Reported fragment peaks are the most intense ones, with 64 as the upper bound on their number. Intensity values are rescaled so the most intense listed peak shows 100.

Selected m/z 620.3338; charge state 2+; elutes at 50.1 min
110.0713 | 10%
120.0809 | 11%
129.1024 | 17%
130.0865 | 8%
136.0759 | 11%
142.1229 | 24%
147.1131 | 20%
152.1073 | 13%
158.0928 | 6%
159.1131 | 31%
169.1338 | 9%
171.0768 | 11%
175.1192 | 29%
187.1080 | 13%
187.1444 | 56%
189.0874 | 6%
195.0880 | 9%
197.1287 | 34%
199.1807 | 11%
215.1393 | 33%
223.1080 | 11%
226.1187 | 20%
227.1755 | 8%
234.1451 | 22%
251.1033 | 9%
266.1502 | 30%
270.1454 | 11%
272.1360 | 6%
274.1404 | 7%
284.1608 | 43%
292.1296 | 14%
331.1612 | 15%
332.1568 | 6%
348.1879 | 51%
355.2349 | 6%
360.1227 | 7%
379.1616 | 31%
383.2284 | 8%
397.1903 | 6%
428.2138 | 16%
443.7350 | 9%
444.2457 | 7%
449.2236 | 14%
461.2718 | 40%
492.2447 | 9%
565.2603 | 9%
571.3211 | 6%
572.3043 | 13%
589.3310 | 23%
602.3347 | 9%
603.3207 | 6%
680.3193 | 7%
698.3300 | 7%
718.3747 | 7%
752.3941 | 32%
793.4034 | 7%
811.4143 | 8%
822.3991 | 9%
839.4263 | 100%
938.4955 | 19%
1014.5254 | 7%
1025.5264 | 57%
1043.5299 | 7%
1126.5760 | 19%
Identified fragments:
ion	m/z
y1-H2O	129.1024
y1-NH3	130.0865
immonium Y	136.0759
y1	147.1131
int SV-CO	159.1131
int TS-H2O	171.0768
int SV	187.1080
a2	187.1444
int TS	189.0874
b2-H2O	197.1287
b2	215.1393
int SY-CO	223.1080
y2	234.1451
int SY	251.1033
int SVS	274.1404
b3-H2O	284.1608
int YQ	292.1296
y3-NH3	331.1612
y3	348.1879
int SYQ	379.1616
b4-H2O	383.2284
y4-NH3	444.2457
y4	461.2718
int SYQI	492.2447
y5-H2O	571.3211
y5-NH3	572.3043
y5	589.3310
y6	752.3941
y7-NH3	822.3991
y7	839.4263
y8	938.4955
y9	1025.5264
y10	1126.5760
Proposed peptide: LTSVSYQINSK (99%)
Calculated monoisotopic mass: 1238.6507 Da
Precursor mass error: +1.9 ppm
Bond coverage: 10 of 10
Source protein: Macrophage mannose receptor 1 (MRC1, P22897)
Protein positions: 225-235
Species: Homo sapiens
Measured neutral mass: 1238.653 Da

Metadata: Sample species: Homo sapiens. Sample details: clinical group: histologically normal; time: fetal; material: placenta; extract: basic reversed-phase peptide fractionation; method: basic reversed-phase fractionation, LTQ Orbitrap Elite; fraction: 11. Peptide fragmentation: HCD.